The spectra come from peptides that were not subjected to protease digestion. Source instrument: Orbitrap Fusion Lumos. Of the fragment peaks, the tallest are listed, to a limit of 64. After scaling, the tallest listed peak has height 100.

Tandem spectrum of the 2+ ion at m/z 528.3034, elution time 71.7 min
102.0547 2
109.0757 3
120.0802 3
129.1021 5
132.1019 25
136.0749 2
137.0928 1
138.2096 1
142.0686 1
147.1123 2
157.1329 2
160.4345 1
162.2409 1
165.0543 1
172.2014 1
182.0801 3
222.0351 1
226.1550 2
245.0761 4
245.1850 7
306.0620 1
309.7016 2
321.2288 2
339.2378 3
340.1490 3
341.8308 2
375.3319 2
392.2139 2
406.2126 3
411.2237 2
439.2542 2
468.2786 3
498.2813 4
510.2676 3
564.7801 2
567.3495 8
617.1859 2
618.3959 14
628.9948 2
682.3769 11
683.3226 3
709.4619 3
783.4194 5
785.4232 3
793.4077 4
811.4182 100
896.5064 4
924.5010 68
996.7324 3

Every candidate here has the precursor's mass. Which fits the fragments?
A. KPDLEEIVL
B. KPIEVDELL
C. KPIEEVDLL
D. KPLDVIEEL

Answer: B

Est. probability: 0.99
What each peak is:
102.05,E immonium
132.10,y1
226.16,b2
245.08,int(DE)
245.19,y2
321.23,b3-18
339.24,b3
406.21,b7^2
439.25,int(PIEV)
468.28,b4
567.35,b5
682.38,b6
683.32,int(PIEVDE)
783.42,a7
793.41,b7-18
811.42,b7
896.51,a8
924.50,b8